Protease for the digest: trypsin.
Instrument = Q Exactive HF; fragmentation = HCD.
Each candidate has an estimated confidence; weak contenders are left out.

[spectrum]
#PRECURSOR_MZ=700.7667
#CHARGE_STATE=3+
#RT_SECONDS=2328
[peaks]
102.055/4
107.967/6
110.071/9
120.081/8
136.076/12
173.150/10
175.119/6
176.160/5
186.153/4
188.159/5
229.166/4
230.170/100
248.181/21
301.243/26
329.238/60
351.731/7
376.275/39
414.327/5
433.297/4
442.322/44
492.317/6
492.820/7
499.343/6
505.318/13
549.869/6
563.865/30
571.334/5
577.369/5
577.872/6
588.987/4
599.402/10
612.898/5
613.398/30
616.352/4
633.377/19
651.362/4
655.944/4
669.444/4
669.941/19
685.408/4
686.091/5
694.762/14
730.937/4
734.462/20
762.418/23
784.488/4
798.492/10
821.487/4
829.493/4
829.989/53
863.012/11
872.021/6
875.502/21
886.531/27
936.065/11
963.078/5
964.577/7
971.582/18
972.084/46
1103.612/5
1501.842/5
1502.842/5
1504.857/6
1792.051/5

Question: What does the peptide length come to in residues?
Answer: Residue count: 12.

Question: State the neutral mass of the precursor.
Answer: 2099.278 Da, which is the difference m/z − 1.00728 multiplied by 3.

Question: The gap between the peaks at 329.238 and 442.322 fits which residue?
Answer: Gap: 113.084 | Match: leucine or isoleucine (L/I) | Residue mass: 113.084

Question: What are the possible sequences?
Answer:
#1 (tmt)-VLPTK(tmt)EVIEQEK(tmt), very high, 99%

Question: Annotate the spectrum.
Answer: 230.170 whole tag, 329.238 b(1), 829.989 y(10)^2+, 442.322 b(2), 376.275 y(1), 563.865 b(6)^2+, 613.398 b(7)^2+, 886.531 y(11)^2+, 301.243 a(1), 762.418 y(4), 875.502 y(5), 734.462 b(9)^2+, 669.941 b(8)^2+, 633.377 y(3), 694.762 prec-H2O^3+, 505.318 y(2), 863.012 b(11)^2+, 798.492 b(10)^2+, 499.343 b(5)^2+, 1103.612 y(7), 414.327 a(2), 102.055 immonium E, 685.408 internal PTK(tmt)E, 616.352 y(3)-NH3, 669.444 internal LPTK(tmt), 730.937 y(8)^2+

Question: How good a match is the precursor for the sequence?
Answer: By calculation the m/z is 700.7676, which means an error of -1.3 ppm.

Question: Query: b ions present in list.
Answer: b1, b2, b5, b6, b7, b8, b9, b10 and b11.